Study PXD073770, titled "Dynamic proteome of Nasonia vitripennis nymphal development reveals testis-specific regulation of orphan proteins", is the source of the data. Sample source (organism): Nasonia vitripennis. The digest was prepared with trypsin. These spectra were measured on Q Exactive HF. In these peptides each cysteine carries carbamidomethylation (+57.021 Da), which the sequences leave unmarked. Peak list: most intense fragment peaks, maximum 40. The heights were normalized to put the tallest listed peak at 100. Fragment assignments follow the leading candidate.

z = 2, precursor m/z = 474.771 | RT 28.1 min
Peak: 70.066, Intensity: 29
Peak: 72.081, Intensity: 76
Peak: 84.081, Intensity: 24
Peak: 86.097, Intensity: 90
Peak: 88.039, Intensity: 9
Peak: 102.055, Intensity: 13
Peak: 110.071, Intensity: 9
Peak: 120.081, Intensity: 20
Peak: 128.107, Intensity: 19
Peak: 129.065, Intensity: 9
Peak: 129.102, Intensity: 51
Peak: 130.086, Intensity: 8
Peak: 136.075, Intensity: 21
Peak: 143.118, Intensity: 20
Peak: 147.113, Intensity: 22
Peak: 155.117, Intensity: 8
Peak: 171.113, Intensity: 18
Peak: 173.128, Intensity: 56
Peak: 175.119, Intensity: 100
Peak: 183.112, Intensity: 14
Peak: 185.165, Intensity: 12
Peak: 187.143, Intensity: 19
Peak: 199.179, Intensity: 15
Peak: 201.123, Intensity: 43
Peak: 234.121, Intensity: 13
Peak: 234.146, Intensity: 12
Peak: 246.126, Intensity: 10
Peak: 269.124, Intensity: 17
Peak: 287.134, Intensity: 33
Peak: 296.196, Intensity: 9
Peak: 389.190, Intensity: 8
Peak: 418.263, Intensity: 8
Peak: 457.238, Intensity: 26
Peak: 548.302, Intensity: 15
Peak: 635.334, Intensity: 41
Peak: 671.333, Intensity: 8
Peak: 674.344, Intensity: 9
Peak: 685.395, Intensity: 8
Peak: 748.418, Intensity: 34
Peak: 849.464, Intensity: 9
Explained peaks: [(147.11, "y1 +K"), (548.30, "y5"), (635.33, "y6 +S"), (748.42, "y7 +L"), (849.46, "y8 +T"), (201.12, "b2 +VT"), (129.10, "y1-H2O"), (130.09, "y1-NH3"), (183.11, "b2-H2O"), (296.20, "b3-H2O"), (671.33, "b7-H2O"), (173.13, "a2"), (72.08, "imm. V"), (84.08, "imm. K-NH3"), (86.10, "imm. L/I")]
Top candidate: VTLSSSNLK (firm, 99%)
Chemical formula: C40H73N11O15
Cleavages seen: 5 of 8
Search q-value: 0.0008
Source protein: VOC domain-containing protein (100120111, A0A7M7GCU7)
Position in protein: 141-149
Protein's organism: Nasonia vitripennis
Neutral mass: 947.527 Da
Order taken from the database: S5-L8